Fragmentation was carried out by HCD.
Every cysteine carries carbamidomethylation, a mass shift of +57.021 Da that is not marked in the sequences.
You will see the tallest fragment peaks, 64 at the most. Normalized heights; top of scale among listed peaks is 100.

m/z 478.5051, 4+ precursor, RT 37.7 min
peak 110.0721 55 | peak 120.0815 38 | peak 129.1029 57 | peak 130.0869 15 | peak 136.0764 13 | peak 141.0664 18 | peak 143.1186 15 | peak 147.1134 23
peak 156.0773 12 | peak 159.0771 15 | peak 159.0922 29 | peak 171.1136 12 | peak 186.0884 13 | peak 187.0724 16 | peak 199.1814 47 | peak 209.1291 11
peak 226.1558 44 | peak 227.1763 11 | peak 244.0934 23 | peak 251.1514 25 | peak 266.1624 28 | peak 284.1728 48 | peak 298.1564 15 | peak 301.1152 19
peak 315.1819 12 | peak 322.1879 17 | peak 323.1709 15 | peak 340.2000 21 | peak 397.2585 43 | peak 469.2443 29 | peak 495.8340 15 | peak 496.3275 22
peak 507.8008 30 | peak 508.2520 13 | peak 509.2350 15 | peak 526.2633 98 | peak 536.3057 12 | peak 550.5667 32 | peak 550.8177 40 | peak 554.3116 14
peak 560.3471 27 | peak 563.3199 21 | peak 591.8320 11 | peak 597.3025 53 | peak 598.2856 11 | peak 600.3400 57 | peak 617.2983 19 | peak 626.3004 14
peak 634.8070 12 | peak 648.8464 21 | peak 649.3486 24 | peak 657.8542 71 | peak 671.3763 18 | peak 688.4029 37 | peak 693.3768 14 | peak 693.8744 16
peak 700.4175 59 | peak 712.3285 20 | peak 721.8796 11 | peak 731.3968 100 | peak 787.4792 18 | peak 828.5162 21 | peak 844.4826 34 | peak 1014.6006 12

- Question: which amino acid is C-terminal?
  Histidine (H)

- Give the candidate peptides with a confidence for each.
  KPNEGADGQWKKGFVLH - secure

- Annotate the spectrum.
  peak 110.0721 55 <imm. H> | peak 120.0815 38 <imm. F> | peak 129.1029 57 <n/a> | peak 130.0869 15 <n/a> | peak 136.0764 13 <n/a> | peak 141.0664 18 <n/a> | peak 143.1186 15 <n/a> | peak 147.1134 23 <n/a>
peak 156.0773 12 <y1> | peak 159.0771 15 <internal EG-28> | peak 159.0922 29 <imm. W> | peak 171.1136 12 <n/a> | peak 186.0884 13 <internal GQ> | peak 187.0724 16 <internal EG> | peak 199.1814 47 <n/a> | peak 209.1291 11 <b2-17>
peak 226.1558 44 <b2> | peak 227.1763 11 <n/a> | peak 244.0934 23 <internal NE> | peak 251.1514 25 <y2-18> | peak 266.1624 28 <n/a> | peak 284.1728 48 <n/a> | peak 298.1564 15 <n/a> | peak 301.1152 19 <internal NEG>
peak 315.1819 12 <internal WK> | peak 322.1879 17 <b3-18> | peak 323.1709 15 <b3-17> | peak 340.2000 21 <b3> | peak 397.2585 43 <n/a> | peak 469.2443 29 <b4> | peak 495.8340 15 <n/a> | peak 496.3275 22 <n/a>
peak 507.8008 30 <y8^2> | peak 508.2520 13 <b5-18> | peak 509.2350 15 <b5-17> | peak 526.2633 98 <b5> | peak 536.3057 12 <n/a> | peak 550.5667 32 <n/a> | peak 550.8177 40 <n/a> | peak 554.3116 14 <n/a>
peak 560.3471 27 <n/a> | peak 563.3199 21 <y9-17^2> | peak 591.8320 11 <y10-17^2> | peak 597.3025 53 <b6> | peak 598.2856 11 <n/a> | peak 600.3400 57 <y10^2> | peak 617.2983 19 <n/a> | peak 626.3004 14 <n/a>
peak 634.8070 12 <n/a> | peak 648.8464 21 <y11-18^2> | peak 649.3486 24 <y11-17^2> | peak 657.8542 71 <y11^2> | peak 671.3763 18 <n/a> | peak 688.4029 37 <n/a> | peak 693.3768 14 <y12^2> | peak 693.8744 16 <y12^2 iso1>
peak 700.4175 59 <y6> | peak 712.3285 20 <b7> | peak 721.8796 11 <y13^2> | peak 731.3968 100 <n/a> | peak 787.4792 18 <n/a> | peak 828.5162 21 <y7> | peak 844.4826 34 <n/a> | peak 1014.6006 12 <y8>

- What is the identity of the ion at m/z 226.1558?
  Ion: b2. m/z: 226.1558. Corresponds to the first 2 residues (KP), charge 1+.

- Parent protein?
  SERPINE1 mRNA-binding protein 1 (SERBP1, Q8NC51), residues 310 to 326.

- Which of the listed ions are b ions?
  b2, b3, b4, b5, b6 and b7.